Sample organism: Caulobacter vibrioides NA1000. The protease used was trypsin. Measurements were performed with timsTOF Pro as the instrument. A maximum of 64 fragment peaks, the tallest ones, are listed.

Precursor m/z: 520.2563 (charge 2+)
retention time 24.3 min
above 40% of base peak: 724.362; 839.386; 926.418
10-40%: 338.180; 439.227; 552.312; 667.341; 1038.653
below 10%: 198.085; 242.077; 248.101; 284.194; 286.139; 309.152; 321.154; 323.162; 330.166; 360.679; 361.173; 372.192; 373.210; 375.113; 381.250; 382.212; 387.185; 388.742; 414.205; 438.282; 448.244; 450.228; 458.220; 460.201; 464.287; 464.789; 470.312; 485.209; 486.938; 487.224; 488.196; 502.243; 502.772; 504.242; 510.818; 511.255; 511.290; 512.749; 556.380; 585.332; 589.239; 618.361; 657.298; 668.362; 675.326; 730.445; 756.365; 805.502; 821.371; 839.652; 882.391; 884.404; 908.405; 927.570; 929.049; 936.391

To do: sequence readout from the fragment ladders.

At charge 2+, a precursor m/z of 520.2563 gives a neutral mass of 1038.498 Da.

The y series goes from the C-terminus, and its starting value is water plus a proton (19.018):
y2 338.180: +319.162 = a gap consistent with R + Y
y3 439.227: +101.047 = T
y4 552.312: +113.085 = L/I
y5 667.341: +115.029 = D
y6 724.362: +57.021 = G
y7 839.386: +115.024 = D
y8 926.418: +87.032 = S
MH+ - last y ion: 113.09 = L/I

From these steps alone: LSDGDLT[319.162]. L stands for leucine or isoleucine, which have the same mass.

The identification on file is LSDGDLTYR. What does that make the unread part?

Gap 319.162 -> YR (319.164)
Total: 1038.498 Da calculated, 1038.498 Da from the precursor.

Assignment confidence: 99%
Assignments:
| m/z | ion |
|---|---|
| 286.139 | int. GDL |
| 321.154 | y2-17 |
| 330.166 | int. DLT |
| 338.180 | y2 |
| 375.113 | int. SDGD |
| 387.185 | int. GDLT |
| 439.227 | y3 |
| 460.201 | a5 |
| 488.196 | b5 |
| 511.255 | precursor-18(2+) |
| 552.312 | y4 |
| 667.341 | y5 |
| 724.362 | y6 |
| 821.371 | y7-18 |
| 839.386 | y7 |
| 908.405 | y8-18 |
| 926.418 | y8 |